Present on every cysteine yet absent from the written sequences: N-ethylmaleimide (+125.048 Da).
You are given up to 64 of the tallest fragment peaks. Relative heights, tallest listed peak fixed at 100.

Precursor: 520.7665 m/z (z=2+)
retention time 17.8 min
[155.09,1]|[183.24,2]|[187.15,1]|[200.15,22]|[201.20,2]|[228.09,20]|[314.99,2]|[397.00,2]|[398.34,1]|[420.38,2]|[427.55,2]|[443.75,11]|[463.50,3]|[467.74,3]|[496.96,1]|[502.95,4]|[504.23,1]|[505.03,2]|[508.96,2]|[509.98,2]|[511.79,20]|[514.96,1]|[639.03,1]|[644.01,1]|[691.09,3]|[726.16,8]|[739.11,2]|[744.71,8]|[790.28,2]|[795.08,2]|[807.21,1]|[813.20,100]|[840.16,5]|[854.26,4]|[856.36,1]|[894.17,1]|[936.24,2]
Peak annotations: 397.00 y(3); 726.16 y(6); 813.20 y(7); 463.50 y(8)++; 228.09 b(2); 807.21 b(7); 200.15 a(2); 511.79 precursor-H2O++
What it could be:
* NISSELYSK (99%)
Precursor error: -0.1 ppm; Bonds covered: 5 of 8; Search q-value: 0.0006; Neutral mass: 1039.518 Da; Residues the ladder does not order: S4-L6, S8-K9

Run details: Proteins were digested with trypsin. MS instrument: Orbitrap Fusion Lumos | fragmentation: CID. The fragment scans are low resolution (about ±0.5 m/z).